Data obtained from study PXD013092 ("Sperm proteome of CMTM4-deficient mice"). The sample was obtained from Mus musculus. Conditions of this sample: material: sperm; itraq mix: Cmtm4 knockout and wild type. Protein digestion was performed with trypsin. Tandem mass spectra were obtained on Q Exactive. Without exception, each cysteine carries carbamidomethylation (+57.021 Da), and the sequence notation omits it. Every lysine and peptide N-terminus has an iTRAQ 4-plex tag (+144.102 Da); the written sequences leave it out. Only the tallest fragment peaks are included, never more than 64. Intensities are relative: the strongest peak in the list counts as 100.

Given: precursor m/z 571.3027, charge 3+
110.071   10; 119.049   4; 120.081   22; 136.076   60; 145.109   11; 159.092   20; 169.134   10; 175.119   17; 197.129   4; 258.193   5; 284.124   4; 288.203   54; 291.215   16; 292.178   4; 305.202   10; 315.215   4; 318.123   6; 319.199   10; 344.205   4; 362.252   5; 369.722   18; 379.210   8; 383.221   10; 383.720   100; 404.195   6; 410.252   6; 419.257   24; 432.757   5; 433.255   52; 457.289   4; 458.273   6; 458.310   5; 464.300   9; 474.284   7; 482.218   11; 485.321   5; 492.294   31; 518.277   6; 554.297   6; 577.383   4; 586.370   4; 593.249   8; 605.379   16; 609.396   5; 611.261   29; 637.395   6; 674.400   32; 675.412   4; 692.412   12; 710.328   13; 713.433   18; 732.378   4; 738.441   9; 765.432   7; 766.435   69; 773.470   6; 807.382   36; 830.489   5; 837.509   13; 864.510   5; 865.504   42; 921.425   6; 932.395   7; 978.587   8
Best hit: FSLLSVNPVEFCR
Conf.: 99%
Mods: only the fixed ones
Calculated mass: 1710.8885 Da
Backbone bonds with an ion: 11 of 12
From protein: Protein angel homolog 2 (Angel2, Q8K1C0)
Protein positions: 263-275
Observed mass: 1710.886 Da
Fragment ions: 175.119 [y1+ +R], 482.218 [y3+ +FC], 611.261 [y4+ +E], 710.328 [y5+ +V], 807.382 [y6+ +P], 404.195 [y6++], 921.425 [y7+ +N], 292.178 [b1+ +F], 379.210 [b2+ +S], 492.294 [b3+ +L], 605.379 [b4+ +L], 692.412 [b5+ +S], 318.123 [y2-NH3+], 593.249 [y4-H2O+], 474.284 [b3-H2O+], 674.400 [b5-H2O+], 773.470 [b6-H2O+], 464.300 [a3+], 577.383 [a4+], 120.081 [Imm-F], 145.109 [intact tag]